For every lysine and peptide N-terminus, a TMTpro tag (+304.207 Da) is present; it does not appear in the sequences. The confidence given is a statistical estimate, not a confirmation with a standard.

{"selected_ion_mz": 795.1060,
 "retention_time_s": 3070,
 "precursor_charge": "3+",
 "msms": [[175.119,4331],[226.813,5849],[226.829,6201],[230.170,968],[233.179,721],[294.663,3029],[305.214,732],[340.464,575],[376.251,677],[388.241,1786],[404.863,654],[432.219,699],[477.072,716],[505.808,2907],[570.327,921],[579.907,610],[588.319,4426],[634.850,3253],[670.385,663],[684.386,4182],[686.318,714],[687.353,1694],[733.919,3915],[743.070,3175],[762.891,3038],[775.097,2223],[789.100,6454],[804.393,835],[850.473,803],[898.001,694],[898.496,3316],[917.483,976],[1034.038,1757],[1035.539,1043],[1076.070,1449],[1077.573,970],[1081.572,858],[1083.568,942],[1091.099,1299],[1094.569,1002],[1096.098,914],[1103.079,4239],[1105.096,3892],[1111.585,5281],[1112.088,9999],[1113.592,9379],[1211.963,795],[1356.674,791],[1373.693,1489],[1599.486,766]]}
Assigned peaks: 175.119 = y1 +R; 388.241 = y3 +GR; 588.319 = y5 +AE; 294.663 = y5(2+); 804.393 = y7 +TD; 917.483 = y8 +L; 1373.693 = y12; 687.353 = y12(2+); 376.251 = b1 +A; 505.808 = b4(2+) +KSD; 570.327 = b5(2+) +E; 634.850 = b6(2+) +E; 684.386 = b7(2+) +V; 733.919 = b8(2+) +V; 898.496 = b11(2+) +LTD; 1105.096 = b15(2+); 686.318 = y6-NH3; 1356.674 = y12-NH3; 1096.098 = b15-H2O(2+); 789.100 = precursor-H2O(3+); 305.214 = cleaved tag
Interpretation: AKSDEEVVLTDAEGRR (0.99)
Mods: only the fixed ones; Chemical formula: C88[13C]14H173N25[15N]4O35; Mass error: -1.6 ppm; Share of listed intensity explained: 43%; Cleavages seen: 10 of 15; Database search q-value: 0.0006; Measured neutral mass: 2382.296 Da

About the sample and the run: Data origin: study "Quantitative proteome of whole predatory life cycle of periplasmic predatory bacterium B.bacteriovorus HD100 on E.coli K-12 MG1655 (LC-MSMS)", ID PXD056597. The sample material stems from Bdellovibrio bacteriovorus HD100. Sample conditions: strain: HD100 and K-12 MG1655; material: cell pellet; genotype: wild type; medium: Ca/HEPES buffer. Protein digestion was performed with trypsin. MS instrument: Orbitrap Fusion Lumos.